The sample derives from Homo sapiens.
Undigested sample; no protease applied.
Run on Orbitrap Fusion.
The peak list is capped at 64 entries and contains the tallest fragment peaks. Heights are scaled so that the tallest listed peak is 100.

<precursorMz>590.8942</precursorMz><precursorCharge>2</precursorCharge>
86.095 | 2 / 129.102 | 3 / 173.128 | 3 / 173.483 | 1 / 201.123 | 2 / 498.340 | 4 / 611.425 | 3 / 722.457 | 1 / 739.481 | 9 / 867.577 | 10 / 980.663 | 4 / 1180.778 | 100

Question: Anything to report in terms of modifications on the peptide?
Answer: No.

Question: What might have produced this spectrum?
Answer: SLIKQIPRIL (99%)

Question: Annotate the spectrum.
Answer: 1180.778 [precursor]; 867.577 [y(7)]; 739.481 [y(6)]; 980.663 [y(8)]; 498.340 [y(4)]; 611.425 [y(5)]; 173.128 [a(2)]; 86.095 [Imm-L/I]; 201.123 [b(2)]; 722.457 [y(6)-NH3]

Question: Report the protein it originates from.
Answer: Large ribosomal subunit protein uL1 (RPL10A, P62906), residues 115 to 124.

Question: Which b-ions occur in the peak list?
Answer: b2.

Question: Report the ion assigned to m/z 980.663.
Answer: m/z 980.663 corresponds to y(8), i.e. the last 8 residues (IKQIPRIL), charge 1+.